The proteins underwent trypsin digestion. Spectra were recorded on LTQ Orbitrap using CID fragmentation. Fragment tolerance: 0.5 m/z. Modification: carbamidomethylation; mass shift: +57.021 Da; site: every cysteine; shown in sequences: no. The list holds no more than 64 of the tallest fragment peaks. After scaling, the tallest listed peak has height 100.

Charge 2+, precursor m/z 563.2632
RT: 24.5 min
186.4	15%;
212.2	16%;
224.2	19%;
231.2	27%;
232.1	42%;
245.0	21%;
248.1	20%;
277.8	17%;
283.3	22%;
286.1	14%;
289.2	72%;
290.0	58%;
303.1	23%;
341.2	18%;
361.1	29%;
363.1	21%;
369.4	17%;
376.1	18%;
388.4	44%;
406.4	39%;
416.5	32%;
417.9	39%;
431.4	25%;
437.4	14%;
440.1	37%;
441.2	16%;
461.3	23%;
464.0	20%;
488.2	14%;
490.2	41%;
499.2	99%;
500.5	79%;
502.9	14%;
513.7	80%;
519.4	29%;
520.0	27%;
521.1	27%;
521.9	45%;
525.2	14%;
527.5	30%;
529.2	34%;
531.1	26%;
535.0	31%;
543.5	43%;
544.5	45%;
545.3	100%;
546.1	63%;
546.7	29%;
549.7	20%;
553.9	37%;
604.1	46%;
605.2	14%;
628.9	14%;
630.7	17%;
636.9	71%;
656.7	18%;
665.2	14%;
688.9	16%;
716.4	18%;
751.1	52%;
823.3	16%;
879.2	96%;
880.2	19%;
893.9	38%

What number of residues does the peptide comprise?
Number of residues: 9.

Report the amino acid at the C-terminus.
Arginine (R)

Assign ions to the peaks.
mz,ion
232.1,y2
303.1,y3
245.0,y4²⁺
604.1,y5
751.1,y6
376.1,y6²⁺
879.2,y7
440.1,y7²⁺
513.7,y8²⁺
521.9,b4
636.9,b5
823.3,b6
553.9,precursor-H2O²⁺
605.2,y5 isotope
880.2,y7 isotope

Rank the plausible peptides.
VFQM(+15.99)DWAGR (secure, 99%)

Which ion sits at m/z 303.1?
m/z 303.1, ion y3, the last 3 residues (AGR), charge 1+.

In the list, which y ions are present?
y2, y3, y4, y5, y6, y7 and y8.

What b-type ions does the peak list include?
b4, b5 and b6.

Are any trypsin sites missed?
There are none.